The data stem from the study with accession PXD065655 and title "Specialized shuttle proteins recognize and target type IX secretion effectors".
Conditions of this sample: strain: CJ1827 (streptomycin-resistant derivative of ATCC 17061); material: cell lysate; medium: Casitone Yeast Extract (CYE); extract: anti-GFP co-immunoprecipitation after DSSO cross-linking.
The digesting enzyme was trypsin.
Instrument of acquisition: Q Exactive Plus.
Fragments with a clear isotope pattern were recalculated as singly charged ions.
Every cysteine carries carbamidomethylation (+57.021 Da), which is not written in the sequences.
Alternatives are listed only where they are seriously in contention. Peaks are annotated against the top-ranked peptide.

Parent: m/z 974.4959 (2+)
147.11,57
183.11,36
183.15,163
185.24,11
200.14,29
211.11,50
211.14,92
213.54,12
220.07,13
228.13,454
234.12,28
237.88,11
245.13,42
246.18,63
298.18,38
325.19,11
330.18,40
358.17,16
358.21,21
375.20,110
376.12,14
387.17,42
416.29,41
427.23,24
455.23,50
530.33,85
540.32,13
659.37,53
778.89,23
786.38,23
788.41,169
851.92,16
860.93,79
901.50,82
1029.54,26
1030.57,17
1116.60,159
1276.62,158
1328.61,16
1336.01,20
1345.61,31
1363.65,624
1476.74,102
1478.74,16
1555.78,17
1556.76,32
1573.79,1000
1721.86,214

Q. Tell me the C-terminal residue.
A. It is lysine (K).

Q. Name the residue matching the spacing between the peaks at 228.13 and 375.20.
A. Gap 147.07: phenylalanine (F), residue mass 147.07.

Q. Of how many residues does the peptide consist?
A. Its length is 17 residues.

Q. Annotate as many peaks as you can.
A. 147.11 [y1]; 246.18 [y2]; 416.29 [y4]; 530.33 [y5]; 659.37 [y6]; 788.41 [y7]; 901.50 [y8]; 1029.54 [y9]; 1116.60 [y10]; 1276.62 [y11]; 1363.65 [y12]; 1476.74 [y13]; 1573.79 [y14]; 860.93 [y15²⁺]; 228.13 [b2]; 375.20 [b3]; 1555.78 [y14-H2O]; 1556.76 [y14-NH3]; 778.89 [y14-NH3²⁺]; 851.92 [y15-H2O²⁺]; 211.11 [b2-NH3]; 358.17 [b3-NH3]; 455.23 [b4-NH3]; 200.14 [a2]; 183.15 [int. PI-CO]; 211.14 [int. PI]; 245.13 [int. FP]; 298.18 [int. PIS]; 358.21 [int. FPI]

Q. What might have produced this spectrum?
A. {"LNFPISCSQIEENGIVK": "99%"}

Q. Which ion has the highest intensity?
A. That's y14 at m/z 1573.79, in other words the last 14 residues (PISCSQIEENGIVK), charge 1+.

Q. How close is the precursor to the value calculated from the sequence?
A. Computed m/z 974.4959, giving 0.0 ppm error.